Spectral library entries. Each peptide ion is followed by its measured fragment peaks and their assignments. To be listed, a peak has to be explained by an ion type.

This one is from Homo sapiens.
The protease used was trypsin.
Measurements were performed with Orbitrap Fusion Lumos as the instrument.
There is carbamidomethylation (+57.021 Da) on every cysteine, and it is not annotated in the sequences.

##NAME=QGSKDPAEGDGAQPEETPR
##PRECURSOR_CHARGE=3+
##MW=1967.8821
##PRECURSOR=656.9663
173.056 : 2 internal GD
199.107 : 2 internal TP
200.102 : 2 internal AQ
227.101 : 3 internal PE
230.076 : 2 internal GDG
255.108 : 2 b3-18
272.171 : 5 y2
273.119 : 2 b3
298.139 : 3 internal PAE
301.113 : 2 internal GDGA
364.682 : 22 y6(2+)
373.219 : 6 y3
419.705 : 6 y7-18(2+)
457.194 : 2 internal PEET
470.186 : 3 internal PAEGD
484.208 : 2 b10-18(2+)
498.230 : 3 b5-18
499.216 : 8 b5-17
502.261 : 10 y4
512.722 : 5 b11-18(2+)
516.239 : 2 b5
521.726 : 4 b11(2+)
548.243 : 3 b12-18(2+)
548.734 : 2 b12-17(2+)
557.245 : 5 b12(2+)
612.267 : 4 b13-18(2+)
613.294 : 2 b6
631.304 : 9 y5
666.318 : 2 b7-18
667.305 : 10 b7-17
684.327 : 4 b7
710.341 : 2 y6-18
728.357 : 100 y6
796.347 : 8 b8-17
813.371 : 4 b8
838.397 : 2 y7-18
839.390 : 11 y7-17
856.414 : 12 y7
984.471 : 6 y9
1025.416 : 6 b11-17
1042.447 : 3 b11
1095.466 : 4 b12-18
1096.455 : 7 b12-17
1099.501 : 2 y10
1113.478 : 10 b12
1156.514 : 3 y11
1224.511 : 4 b13-17
1241.539 : 2 b13
Probability: 0.99